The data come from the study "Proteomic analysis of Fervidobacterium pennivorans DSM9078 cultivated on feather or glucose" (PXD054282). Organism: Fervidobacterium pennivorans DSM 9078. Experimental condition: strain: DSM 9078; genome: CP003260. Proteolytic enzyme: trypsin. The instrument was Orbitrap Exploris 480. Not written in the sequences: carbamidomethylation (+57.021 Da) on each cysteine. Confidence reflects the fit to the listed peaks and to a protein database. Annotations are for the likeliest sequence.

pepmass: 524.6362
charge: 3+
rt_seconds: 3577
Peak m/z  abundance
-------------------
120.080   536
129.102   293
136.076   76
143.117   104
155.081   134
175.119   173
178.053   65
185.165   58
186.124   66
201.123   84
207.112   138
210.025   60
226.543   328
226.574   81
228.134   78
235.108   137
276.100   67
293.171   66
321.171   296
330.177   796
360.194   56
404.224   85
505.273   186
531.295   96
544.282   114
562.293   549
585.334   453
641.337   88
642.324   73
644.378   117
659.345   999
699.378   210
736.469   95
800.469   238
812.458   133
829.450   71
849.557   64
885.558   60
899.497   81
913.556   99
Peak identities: {"155.081": "internal-PG", "175.119": "y1", "186.124": "b2", "321.171": "y7-H2O 2+", "330.177": "y7 2+", "360.194": "internal-VM[+15.9949]L", "404.224": "y4", "505.273": "y5", "531.295": "b5", "544.282": "y6-H2O", "562.293": "y6", "641.337": "y7-H2O", "642.324": "y7-NH3", "644.378": "b6", "659.345": "y7", "736.469": "b8-CH4SO", "800.469": "b8", "829.450": "y9", "849.557": "b9-CH4SO", "885.558": "a9", "913.556": "b9"}
Best hit: GKVVM[+15.9949]LVGIPGTSAAR 0.99
PTMs: oxidation on M5
Chemical formula: C68H122N20O20S
Monoisotopic mass: 1570.8865 Da
Share of listed intensity explained: 59%
Backbone bonds with an ion: 10 of 15
Taxon: Fervidobacterium pennivorans
Precursor neutral mass: 1570.887 Da
Residues the ladder does not order: G1-K2, V3-M5, S13-A15